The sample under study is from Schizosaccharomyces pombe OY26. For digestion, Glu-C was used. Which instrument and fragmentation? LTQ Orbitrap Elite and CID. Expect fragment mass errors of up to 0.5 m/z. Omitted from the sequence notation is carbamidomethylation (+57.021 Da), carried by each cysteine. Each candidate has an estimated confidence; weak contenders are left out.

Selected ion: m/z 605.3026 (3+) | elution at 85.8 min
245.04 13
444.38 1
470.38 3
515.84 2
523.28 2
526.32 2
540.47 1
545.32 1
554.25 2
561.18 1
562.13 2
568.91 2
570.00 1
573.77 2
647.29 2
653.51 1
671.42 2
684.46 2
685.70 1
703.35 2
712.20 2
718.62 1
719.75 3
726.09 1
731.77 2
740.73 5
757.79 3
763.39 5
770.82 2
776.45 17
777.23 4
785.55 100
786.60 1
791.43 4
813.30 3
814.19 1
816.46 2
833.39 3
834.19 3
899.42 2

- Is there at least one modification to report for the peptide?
  Modifications to report: none.

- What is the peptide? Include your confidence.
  {"MNRLGMIVDLSHTTPE": "99%"}

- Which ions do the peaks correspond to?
  245.04: y2, 671.42: y6, 703.35: b6, 816.46: b7, 684.46: b12++, 834.19: b15++